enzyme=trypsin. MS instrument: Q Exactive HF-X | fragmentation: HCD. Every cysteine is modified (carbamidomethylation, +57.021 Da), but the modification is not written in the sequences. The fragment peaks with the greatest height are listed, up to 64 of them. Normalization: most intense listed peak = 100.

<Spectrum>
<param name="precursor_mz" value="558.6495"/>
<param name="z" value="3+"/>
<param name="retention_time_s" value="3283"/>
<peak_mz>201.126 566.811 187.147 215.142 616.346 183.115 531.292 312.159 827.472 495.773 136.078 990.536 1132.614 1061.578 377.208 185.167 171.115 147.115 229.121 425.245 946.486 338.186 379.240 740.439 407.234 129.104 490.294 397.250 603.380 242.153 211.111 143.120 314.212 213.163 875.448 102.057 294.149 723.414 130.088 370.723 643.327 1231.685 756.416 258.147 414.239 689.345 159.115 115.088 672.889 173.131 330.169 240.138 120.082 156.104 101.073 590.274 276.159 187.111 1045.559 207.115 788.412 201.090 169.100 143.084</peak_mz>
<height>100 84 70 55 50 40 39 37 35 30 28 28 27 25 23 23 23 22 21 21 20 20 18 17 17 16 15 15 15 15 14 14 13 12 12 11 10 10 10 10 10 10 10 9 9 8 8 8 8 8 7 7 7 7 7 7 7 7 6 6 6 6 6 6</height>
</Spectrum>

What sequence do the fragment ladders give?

Precursor neutral mass is 1672.927 Da (m/z 558.6495, charge state 3+).

y ladder, starting at 19.018 for water plus a proton, read from the C-terminus:
y1 147.115: +128.097 = K
y2 276.159: +129.044 = E
y3 377.208: +101.049 = T
y4 490.294: +113.086 = L/I
y5 603.380: +113.086 = L/I
y6 740.439: +137.059 = H
y7 827.472: +87.033 = S
y8 990.536: +163.064 = Y
y9 1061.578: +71.042 = A
y10 1132.614: +71.036 = A
y11 1231.685: +99.071 = V
From: last y ion; to: whole peptide (MH+); difference: 442.25 = an unassigned stretch

b ladder from the N-terminus, baseline proton = 1.007:
b2 229.121: +228.114 = possibly D + L/I, or E + V
b3 330.169: +101.048 = T

b 330.169 plus y 1231.685 differs from the neutral mass plus two protons by 113.09 = L/I

Putting the steps together: <228.114>TLVAAYSHLLTEK. This is not a full sequence. L stands for leucine or isoleucine, which have the same mass.

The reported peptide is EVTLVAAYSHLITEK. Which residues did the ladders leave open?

The gap of 228.114 is EV, calculated 228.111.
The peptide's calculated mass is 1672.904 Da.

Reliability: 0.99
Peak labels:
102.057: a1
115.088: int(AA-CO)
129.104: y1-H2O
130.088: y1-NH3
136.078: imm. Y
143.084: int(AA)
143.120: int(VA-CO)
147.115: y1
171.115: int(VA)
185.167: int(LV-CO)
187.147: int(TL-CO)
201.126: a2
211.111: b2-H2O
213.163: int(LV)
215.142: int(TL)
229.121: b2
242.153: int(VAA)
258.147: y2-H2O
276.159: y2
312.159: b3-H2O
314.212: int(VTL)
330.169: b3
338.186: int(SHL)
370.723: y6^2+
377.208: y3
414.239: y7^2+
425.245: b4-H2O
490.294: y4
495.773: y8^2+
531.292: y9^2+
566.811: y10^2+
603.380: y5
616.346: y11^2+
672.889: y12^2+
723.414: y13^2+
740.439: y6
827.472: y7
990.536: y8
1061.578: y9
1132.614: y10
1231.685: y11